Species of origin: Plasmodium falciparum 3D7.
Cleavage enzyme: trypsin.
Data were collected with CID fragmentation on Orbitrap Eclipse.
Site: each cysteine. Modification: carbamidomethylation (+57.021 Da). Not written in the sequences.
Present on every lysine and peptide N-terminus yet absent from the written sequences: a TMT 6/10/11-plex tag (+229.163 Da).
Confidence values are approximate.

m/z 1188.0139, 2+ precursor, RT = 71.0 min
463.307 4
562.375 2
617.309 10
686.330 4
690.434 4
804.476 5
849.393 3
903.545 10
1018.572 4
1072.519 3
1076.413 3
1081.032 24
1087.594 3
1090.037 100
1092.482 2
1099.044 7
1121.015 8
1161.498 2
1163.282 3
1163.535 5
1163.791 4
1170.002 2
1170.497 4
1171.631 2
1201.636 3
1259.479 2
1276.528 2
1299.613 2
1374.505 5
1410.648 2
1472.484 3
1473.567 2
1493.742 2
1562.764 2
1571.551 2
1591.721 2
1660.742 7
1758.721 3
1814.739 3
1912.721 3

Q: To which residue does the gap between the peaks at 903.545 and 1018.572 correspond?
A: Here the gap is 115.027, a match for aspartate (D) with its residue mass of 115.027.

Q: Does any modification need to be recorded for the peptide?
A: Yes, the peptide is modified: phosphorylation on S5 and phosphorylation on S9.

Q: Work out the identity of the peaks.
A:
y2 463.307
y3 562.375
b4 617.309
b5-H3PO4 686.330
y5 690.434
y6 804.476
b6-H3PO4 849.393
y7 903.545
y8 1018.572
b7 1076.413
y9-H3PO4 1087.594
b8-H3PO4 1092.482
y10-H3PO4 1201.636
b9-H3PO4 1259.479
y10 1299.613
b10-H3PO4 1374.505
y11-H2O 1410.648
b10 1472.484
b11-H3PO4 1473.567
y12-H3PO4 1493.742
b11 1571.551
y12 1591.721
y13-H3PO4 1660.742
y13 1758.721
b15-H3PO4 1814.739
b15 1912.721

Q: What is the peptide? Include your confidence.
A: ASNDS(ph)YENS(ph)DVNGAVSK - 0.99